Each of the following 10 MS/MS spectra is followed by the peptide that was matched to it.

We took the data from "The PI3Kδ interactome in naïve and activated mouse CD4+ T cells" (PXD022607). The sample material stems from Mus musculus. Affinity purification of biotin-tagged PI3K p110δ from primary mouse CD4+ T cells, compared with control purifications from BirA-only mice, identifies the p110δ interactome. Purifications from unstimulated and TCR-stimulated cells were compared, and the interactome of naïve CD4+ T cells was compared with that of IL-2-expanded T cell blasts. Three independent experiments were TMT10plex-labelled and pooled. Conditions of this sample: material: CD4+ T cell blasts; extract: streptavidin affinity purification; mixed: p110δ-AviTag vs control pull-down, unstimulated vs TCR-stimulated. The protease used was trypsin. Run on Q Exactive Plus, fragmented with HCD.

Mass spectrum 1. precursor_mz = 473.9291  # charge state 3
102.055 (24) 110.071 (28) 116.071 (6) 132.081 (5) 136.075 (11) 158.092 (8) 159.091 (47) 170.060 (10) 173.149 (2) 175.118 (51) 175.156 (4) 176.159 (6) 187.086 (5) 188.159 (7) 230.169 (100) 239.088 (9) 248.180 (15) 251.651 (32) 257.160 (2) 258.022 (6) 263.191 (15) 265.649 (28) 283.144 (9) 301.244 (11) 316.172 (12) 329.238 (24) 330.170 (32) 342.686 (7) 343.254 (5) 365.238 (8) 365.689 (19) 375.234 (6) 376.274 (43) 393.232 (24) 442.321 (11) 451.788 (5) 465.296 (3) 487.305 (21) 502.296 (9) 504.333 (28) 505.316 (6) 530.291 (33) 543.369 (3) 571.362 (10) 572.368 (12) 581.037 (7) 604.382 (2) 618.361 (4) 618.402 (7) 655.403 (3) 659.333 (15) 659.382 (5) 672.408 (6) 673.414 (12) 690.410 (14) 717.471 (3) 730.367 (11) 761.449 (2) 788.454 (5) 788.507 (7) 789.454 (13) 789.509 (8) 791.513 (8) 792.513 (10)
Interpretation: (tmt)-YHEAWQK(tmt)
How sure: very strong
Formula: C61[13C]8H100N14[15N]2O16
Matched intensity: 55%
Fragment matches:
102.055: E immonium
110.071: H immonium
136.075: Y immonium
159.091: W immonium
230.169: tag ion
265.649: b2 2+
330.170: b3 2+
365.238: a1
365.689: b4 2+
376.274: y1
393.232: b1
487.305: y2-NH3
502.296: a2
504.333: y2
530.291: b2
659.333: b3
690.410: y3
730.367: b4
761.449: y4

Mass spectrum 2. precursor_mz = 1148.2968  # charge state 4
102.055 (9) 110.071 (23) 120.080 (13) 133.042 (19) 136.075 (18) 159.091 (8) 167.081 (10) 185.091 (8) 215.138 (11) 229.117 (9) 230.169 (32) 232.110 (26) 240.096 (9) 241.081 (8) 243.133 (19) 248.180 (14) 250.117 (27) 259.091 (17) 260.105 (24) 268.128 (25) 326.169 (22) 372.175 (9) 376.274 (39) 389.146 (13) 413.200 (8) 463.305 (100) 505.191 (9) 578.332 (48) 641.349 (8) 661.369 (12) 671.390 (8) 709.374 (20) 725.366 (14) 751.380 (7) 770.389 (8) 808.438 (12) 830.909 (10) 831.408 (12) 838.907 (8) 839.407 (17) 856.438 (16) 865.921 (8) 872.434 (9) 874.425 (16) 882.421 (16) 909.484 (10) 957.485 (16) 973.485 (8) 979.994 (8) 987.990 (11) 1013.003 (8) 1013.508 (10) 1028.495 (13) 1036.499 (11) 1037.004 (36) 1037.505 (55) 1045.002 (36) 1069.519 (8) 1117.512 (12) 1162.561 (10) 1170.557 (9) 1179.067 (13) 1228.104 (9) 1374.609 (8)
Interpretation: (tmt)-QETYM(ox)EALSHLQSPLDPSTLLEEVC(cam)VEQC(cam)TFMDSK(tmt)
How sure: strong
Formula: C191[13C]8H315N45[15N]2O68S4
Matched intensity: 50%
Fragment matches:
102.055: E immonium
110.071: H immonium
120.080: F immonium
133.042: C(cam) immonium
136.075: Y immonium
230.169: tag ion
326.169: int PLD
372.175: int LEE
376.274: y1
389.146: int EVC(cam)
413.200: int SPLD
463.305: y2
578.332: y3
641.349: int PSTLLE
709.374: y4
751.380: b4
838.907: b12 2+
839.407: y5-NH3
856.438: y5
882.421: b13 2+
957.485: y6
1036.499: b16-NH3 2+
1045.002: b16 2+
1117.512: y7
1374.609: y9

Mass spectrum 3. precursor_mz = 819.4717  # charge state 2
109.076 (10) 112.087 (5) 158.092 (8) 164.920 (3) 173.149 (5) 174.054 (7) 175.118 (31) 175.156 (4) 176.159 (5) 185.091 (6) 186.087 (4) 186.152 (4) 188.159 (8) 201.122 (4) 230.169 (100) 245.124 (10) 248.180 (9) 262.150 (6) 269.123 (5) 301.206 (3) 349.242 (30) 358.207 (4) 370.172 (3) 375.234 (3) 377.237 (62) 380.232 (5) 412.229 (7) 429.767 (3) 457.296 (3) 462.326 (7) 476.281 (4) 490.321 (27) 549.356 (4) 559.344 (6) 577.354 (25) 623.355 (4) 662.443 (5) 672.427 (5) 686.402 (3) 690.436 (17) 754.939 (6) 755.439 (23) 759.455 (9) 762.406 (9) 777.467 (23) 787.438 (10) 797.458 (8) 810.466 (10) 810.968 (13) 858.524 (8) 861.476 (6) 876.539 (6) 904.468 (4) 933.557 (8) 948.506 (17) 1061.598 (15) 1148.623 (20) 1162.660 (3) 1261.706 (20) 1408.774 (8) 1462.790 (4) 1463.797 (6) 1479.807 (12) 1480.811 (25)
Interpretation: (tmt)-FLSLSVGQTTLSR
How sure: very strong
Formula: C70[13C]4H125N18[15N]O22
Matched intensity: 70%
Fragment matches:
112.087: R-NH3 immonium
158.092: y1-NH3
175.118: y1
186.087: int GQ
201.122: int LS
230.169: tag ion
245.124: y2-NH3
262.150: y2
349.242: a1
358.207: y3-NH3
375.234: y3
377.237: b1
462.326: a2
476.281: y4
490.321: b2
549.356: a3
559.344: b3-H2O
577.354: b3
662.443: a4
672.427: b4-H2O
690.436: b4
759.455: b5-H2O
762.406: y7
777.467: b5
810.466: prec-H2O 2+
810.968: prec-H2O 2+ isotope
858.524: b6-H2O
861.476: y8
876.539: b6
933.557: b7
948.506: y9
1148.623: y11
1162.660: b9
1261.706: y12

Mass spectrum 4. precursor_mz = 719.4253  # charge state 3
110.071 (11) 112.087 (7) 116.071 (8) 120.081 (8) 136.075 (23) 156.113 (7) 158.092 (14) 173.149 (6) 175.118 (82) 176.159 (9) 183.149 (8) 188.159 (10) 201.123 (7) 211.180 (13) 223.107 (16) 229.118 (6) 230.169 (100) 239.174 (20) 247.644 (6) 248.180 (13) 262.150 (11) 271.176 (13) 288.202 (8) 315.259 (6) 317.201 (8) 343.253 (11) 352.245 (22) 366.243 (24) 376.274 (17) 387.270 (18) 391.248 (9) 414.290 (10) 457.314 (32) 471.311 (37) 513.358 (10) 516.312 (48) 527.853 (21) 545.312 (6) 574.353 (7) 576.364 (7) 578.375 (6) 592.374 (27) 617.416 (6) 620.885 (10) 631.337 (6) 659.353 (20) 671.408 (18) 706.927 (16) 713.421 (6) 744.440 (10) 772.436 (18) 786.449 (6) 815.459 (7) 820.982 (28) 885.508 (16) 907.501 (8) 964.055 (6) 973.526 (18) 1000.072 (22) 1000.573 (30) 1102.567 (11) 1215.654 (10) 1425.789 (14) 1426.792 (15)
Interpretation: (tmt)-SGK(tmt)PILEGTALDEVLR
How sure: very strong
Formula: C90[13C]8H168N22[15N]2O29
Matched intensity: 58%
Fragment matches:
112.087: R-NH3 immonium
158.092: y1-NH3
175.118: y1
201.123: int LD-CO
229.118: int LD
230.169: tag ion
271.176: y2-NH3
288.202: y2
317.201: b1
366.243: b3 2+
387.270: y3
471.311: b5 2+
516.312: y4
527.853: b6 2+
592.374: b7 2+
620.885: b8 2+
631.337: y5
671.408: b9 2+
706.927: b10 2+
713.421: prec-H2O 3+
815.459: y7
820.982: b12 2+
885.508: b13 2+
973.526: y9
1102.567: y10
1215.654: y11
1425.789: y13
1426.792: y13 isotope

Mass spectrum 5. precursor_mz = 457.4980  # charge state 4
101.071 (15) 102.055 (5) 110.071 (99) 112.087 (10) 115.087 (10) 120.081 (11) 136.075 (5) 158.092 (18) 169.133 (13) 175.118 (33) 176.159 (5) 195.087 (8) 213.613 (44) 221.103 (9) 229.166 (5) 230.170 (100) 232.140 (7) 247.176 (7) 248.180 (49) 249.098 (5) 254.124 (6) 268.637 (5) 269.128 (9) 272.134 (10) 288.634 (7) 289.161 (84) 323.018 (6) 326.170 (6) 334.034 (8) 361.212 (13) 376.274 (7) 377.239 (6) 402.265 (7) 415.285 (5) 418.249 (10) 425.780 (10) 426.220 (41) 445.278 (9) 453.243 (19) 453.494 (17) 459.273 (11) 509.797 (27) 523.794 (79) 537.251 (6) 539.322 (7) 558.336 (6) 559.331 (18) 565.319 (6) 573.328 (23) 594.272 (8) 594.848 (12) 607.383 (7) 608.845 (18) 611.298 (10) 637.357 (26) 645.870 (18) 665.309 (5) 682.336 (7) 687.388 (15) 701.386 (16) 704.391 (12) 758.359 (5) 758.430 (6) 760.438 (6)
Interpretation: (tmt)-TSFRPVEVAGQHGGR
How sure: very strong
Formula: C76[13C]4H128N25[15N]O23
Matched intensity: 72%
Fragment matches:
101.071: Q immonium
102.055: E immonium
110.071: H immonium
112.087: R-NH3 immonium
120.081: F immonium
158.092: y1-NH3
175.118: y1
195.087: int HG
213.613: y4 2+
230.170: tag ion
232.140: y2
269.128: y5-NH3 2+
272.134: y3-NH3
289.161: y3
326.170: int PVE
361.212: b4 2+
418.249: b2
426.220: y4
453.243: prec-NH3 4+
453.494: prec-NH3 4+ isotope
459.273: b6 2+
523.794: b7 2+
537.251: y5-NH3
565.319: b3
573.328: b8 2+
594.272: y6-NH3
608.845: b9 2+
611.298: y6
637.357: b10 2+
665.309: y7-NH3
682.336: y7
701.386: b11 2+
704.391: b4-NH3

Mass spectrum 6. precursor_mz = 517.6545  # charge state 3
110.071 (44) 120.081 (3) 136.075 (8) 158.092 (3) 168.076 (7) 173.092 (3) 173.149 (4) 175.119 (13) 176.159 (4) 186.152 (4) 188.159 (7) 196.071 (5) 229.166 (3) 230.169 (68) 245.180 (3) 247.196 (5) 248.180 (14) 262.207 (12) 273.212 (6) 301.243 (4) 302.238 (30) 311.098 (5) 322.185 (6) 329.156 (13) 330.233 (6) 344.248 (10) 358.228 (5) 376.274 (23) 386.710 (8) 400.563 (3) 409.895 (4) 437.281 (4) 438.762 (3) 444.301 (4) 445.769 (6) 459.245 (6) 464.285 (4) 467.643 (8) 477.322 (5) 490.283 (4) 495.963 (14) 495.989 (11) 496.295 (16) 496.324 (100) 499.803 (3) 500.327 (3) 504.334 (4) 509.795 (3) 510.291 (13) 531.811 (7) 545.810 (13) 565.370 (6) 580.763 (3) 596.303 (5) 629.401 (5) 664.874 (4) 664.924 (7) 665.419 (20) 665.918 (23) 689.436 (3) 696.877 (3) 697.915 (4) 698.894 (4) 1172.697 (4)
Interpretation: (tmt)-QK(tmt)M(ox)EAIK(tmt)
How sure: strong
Formula: C60[13C]12H126N13[15N]3O18S
Matched intensity: 35%
Fragment matches:
230.169: tag ion
245.180: y2 2+
330.233: a1
358.228: b1
376.274: y1
496.295: b4 2+
496.324: prec-CH4SO 3+
531.811: b5 2+
689.436: y4

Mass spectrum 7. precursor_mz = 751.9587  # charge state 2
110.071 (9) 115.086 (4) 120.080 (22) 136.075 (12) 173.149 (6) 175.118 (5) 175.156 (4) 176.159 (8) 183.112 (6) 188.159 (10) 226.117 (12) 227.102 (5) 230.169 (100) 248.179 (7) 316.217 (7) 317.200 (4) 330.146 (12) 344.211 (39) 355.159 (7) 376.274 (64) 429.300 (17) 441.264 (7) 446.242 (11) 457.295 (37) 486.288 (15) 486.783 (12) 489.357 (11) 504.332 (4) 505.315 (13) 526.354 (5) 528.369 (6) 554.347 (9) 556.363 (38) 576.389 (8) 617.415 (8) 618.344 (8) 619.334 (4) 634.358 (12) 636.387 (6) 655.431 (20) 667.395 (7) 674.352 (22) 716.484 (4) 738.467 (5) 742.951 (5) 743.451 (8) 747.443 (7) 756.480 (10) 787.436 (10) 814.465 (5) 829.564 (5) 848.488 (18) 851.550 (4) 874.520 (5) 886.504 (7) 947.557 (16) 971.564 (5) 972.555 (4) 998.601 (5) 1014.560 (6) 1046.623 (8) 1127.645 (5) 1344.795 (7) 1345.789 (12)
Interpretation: (tmt)-NLVVTIEEK(tmt)
How sure: very strong
Formula: C62[13C]8H121N13[15N]2O20
Matched intensity: 56%
Fragment matches:
230.169: tag ion
316.217: a1
344.211: b1
376.274: y1
429.300: a2
457.295: b2
505.315: y2
528.369: a3
556.363: b3
634.358: y3
655.431: b4
738.467: b5-H2O
742.951: prec-H2O 2+
743.451: prec-NH3 2+
747.443: y4
756.480: b5
848.488: y5
851.550: b6-H2O
947.557: y6
998.601: b7
1046.623: y7
1127.645: b8

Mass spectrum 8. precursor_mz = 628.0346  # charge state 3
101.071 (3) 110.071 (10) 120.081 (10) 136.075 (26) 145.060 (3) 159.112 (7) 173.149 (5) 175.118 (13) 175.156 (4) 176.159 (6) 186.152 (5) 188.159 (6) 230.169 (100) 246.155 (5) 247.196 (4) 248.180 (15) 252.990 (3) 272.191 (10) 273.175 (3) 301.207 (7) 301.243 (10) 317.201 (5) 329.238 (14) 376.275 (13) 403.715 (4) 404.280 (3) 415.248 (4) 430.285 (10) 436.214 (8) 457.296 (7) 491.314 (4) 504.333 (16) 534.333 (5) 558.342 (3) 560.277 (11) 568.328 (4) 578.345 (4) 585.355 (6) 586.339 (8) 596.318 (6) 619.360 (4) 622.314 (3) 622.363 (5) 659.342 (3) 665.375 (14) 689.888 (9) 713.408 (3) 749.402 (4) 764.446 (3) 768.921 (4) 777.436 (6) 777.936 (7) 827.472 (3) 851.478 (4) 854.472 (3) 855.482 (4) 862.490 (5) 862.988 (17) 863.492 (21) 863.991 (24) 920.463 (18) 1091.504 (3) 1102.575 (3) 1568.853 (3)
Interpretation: (tmt)-VQTSNFK(tmt)DQK(tmt)
How sure: very strong
Formula: C75[13C]12H143N18[15N]3O24
Matched intensity: 38%
Fragment matches:
101.071: Q immonium
120.081: F immonium
230.169: tag ion
301.243: a1
329.238: b1
376.275: y1
457.296: b2
504.333: y2
558.342: b3
619.360: y3
622.363: prec-NH3 3+
689.888: b8 2+
713.408: y8 2+
768.921: y9-NH3 2+
777.436: y9 2+
777.936: y9 2+ isotope

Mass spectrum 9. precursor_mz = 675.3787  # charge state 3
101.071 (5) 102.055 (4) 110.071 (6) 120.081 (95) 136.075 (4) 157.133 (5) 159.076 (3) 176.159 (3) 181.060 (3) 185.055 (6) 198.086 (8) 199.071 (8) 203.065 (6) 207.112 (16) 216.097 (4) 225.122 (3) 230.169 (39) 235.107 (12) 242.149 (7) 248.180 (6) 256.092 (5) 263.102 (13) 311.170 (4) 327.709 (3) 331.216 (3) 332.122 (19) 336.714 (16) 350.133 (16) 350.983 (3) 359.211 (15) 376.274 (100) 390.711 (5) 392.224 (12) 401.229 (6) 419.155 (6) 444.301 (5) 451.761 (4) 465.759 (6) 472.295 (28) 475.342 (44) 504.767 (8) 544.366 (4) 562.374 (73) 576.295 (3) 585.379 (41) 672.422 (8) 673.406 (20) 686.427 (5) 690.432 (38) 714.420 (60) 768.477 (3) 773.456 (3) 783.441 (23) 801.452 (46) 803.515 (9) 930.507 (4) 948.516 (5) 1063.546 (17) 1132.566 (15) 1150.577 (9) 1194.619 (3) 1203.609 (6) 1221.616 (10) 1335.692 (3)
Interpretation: (tmt)-ELLESFDSALQSVK(tmt)
How sure: very strong
Formula: C85[13C]8H152N18[15N]2O29
Matched intensity: 89%
Fragment matches:
101.071: Q immonium
102.055: E immonium
120.081: F immonium
159.076: int SA
185.055: int DS-H2O
198.086: int QS-H2O
203.065: int DS
207.112: int SF-CO
216.097: int QS
230.169: tag ion
235.107: int SF
242.149: int LQ
263.102: int FD
331.216: a1
332.122: int SFD-H2O
336.714: y4-H2O 2+
350.133: int SFD
359.211: b1
376.274: y1
444.301: a2
472.295: b2
475.342: y2
544.366: y3-H2O
562.374: y3
585.379: b3
672.422: y4-H2O
673.406: y4-NH3
686.427: a4
690.432: y4
714.420: b4
773.456: a5
783.441: b5-H2O
801.452: b5
803.515: y5
930.507: b6-H2O
948.516: b6
1063.546: b7
1132.566: b8-H2O
1150.577: b8
1203.609: b9-H2O
1221.616: b9

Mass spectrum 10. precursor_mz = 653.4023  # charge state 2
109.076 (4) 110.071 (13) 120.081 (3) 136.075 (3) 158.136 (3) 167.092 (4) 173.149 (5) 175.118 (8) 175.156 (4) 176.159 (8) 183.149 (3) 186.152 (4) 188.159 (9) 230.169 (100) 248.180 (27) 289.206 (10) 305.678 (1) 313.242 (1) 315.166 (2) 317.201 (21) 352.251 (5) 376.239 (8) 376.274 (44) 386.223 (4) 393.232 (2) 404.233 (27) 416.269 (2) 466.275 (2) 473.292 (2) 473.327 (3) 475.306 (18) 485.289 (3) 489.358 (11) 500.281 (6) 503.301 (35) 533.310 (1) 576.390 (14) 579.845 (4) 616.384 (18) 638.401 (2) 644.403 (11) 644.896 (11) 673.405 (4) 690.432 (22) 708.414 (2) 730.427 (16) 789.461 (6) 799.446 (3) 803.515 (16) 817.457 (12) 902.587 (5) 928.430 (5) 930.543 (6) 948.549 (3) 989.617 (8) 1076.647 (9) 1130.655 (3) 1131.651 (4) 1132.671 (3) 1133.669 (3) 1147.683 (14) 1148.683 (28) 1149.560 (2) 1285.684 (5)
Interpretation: (tmt)-SSVINSLK(tmt)
How sure: strong
Formula: C52[13C]8H106N12[15N]2O17
Matched intensity: 68%
Fragment matches:
230.169: tag ion
289.206: a1
315.166: int INS
317.201: b1
376.239: a2
376.274: y1
386.223: b2-H2O
404.233: b2
475.306: a3
485.289: b3-H2O
489.358: y2
503.301: b3
576.390: y3
616.384: b4
644.403: prec-H2O 2+
644.896: prec-NH3 2+
673.405: y4-NH3
690.432: y4
730.427: b5
789.461: a6
799.446: b6-H2O
803.515: y5
817.457: b6
902.587: y6
930.543: b7
989.617: y7